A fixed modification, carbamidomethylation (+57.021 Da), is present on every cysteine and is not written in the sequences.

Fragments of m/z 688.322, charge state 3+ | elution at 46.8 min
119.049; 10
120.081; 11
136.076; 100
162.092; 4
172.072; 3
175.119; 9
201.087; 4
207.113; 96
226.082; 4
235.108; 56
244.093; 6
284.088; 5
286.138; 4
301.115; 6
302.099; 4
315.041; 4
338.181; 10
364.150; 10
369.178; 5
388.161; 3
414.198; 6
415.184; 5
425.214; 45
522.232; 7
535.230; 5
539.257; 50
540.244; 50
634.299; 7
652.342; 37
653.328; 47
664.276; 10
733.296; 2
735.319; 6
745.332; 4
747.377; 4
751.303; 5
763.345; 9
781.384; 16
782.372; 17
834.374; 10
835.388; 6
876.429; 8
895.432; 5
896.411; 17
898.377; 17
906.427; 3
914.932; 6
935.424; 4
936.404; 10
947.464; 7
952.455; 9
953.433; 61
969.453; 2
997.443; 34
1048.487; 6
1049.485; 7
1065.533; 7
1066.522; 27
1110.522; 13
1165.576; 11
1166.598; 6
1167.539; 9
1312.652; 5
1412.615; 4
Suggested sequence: YAEYSHFVLGN(deam)ELNSYR (confidence 70%); else YAEYSHFVLGNELN(deam)SYR (confidence 25%)
Source protein: Angiopoietin-related protein 7 (ANGPTL7, O43827)
Residues: 232-248
Organism: Homo sapiens
Annotated peaks (first sequence):
| m/z | ion |
|---|---|
| 120.081 | imm. F |
| 136.076 | imm. Y |
| 175.119 | y1 |
| 201.087 | int. AE |
| 207.113 | a2 |
| 235.108 | b2 |
| 284.088 | int. GN(deam)E-H2O |
| 286.138 | int. LGN(deam) |
| 302.099 | int. GN(deam)E |
| 338.181 | y2 |
| 364.150 | b3 |
| 388.161 | int. YSH |
| 415.184 | int. LGN(deam)E |
| 425.214 | y3 |
| 522.232 | y4-NH3 |
| 535.230 | int. YSHF |
| 539.257 | y4 |
| 652.342 | y5 |
| 733.296 | b6-H2O |
| 751.303 | b6 |
| 781.384 | y6 |
| 896.411 | y7 |
| 898.377 | b7 |
| 914.932 | y15^2+ |
| 935.424 | y8-H2O |
| 936.404 | y8-NH3 |
| 953.433 | y8 |
| 969.453 | a8 |
| 997.443 | b8 |
| 1049.485 | y9-NH3 |
| 1066.522 | y9 |
| 1110.522 | b9 |
| 1165.576 | y10 |
| 1167.539 | b10 |
| 1312.652 | y11 |

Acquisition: Sample organism: Homo sapiens. Protease for the digest: trypsin. Precursors were fragmented using HCD.